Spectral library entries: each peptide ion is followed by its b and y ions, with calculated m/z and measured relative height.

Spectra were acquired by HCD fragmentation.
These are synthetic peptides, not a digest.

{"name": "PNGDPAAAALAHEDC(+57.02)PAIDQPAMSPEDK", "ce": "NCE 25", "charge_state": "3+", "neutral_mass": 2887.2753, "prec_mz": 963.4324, "peakList": {"212.103": [15, "b2"], "384.151": [46, "b4"], "488.235": [15, "y4"], "543.770": [6, "b12++"], "575.267": [13, "y5"], "608.291": [8, "b13++"], "665.805": [14, "b14++"], "745.820": [6, "b15++"], "829.865": [13, "b17++"], "874.398": [25, "y8"], "886.407": [19, "b18++"], "943.921": [6, "b19++"], "1002.456": [6, "y9"], "1007.950": [6, "b20++"], "1056.476": [5, "b21++"], "1062.472": [8, "y19++"], "1117.483": [15, "y10"], "1230.567": [7, "y11"], "1253.073": [100, "y24++"], "1339.097": [22, "y26++"], "1396.119": [8, "y27++"], "1398.657": [6, "y13"]}}

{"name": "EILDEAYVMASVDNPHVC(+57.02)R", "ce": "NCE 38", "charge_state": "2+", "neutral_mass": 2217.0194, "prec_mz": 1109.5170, "peakList": {"175.119": [15, "y1"], "243.134": [29, "b2"], "335.150": [19, "y2"], "356.218": [3, "b3"], "434.218": [11, "y3"], "471.245": [11, "b4"], "571.277": [7, "y4"], "600.288": [2, "b5"], "668.330": [43, "y5"], "671.325": [8, "b6"], "782.373": [100, "y6"], "834.388": [7, "b7"], "897.400": [22, "y7"], "996.468": [9, "y8"], "1083.500": [35, "y9"], "1154.537": [35, "y10"], "1285.578": [50, "y11"], "1384.646": [26, "y12"], "1547.709": [11, "y13"], "1618.746": [3, "y14"]}}

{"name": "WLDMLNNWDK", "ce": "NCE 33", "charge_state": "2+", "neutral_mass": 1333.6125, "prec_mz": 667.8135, "peakList": {"147.113": [13, "y1"], "262.140": [16, "y2"], "300.171": [17, "b2"], "415.198": [19, "b3"], "448.219": [21, "y3"], "546.238": [4, "b4"], "562.262": [21, "y4"], "676.305": [31, "y5"], "773.365": [2, "b6"], "789.389": [33, "y6"], "887.408": [2, "b7"], "920.429": [25, "y7"], "1035.456": [100, "y8"], "1073.487": [1, "b8"], "1148.541": [29, "y9"]}}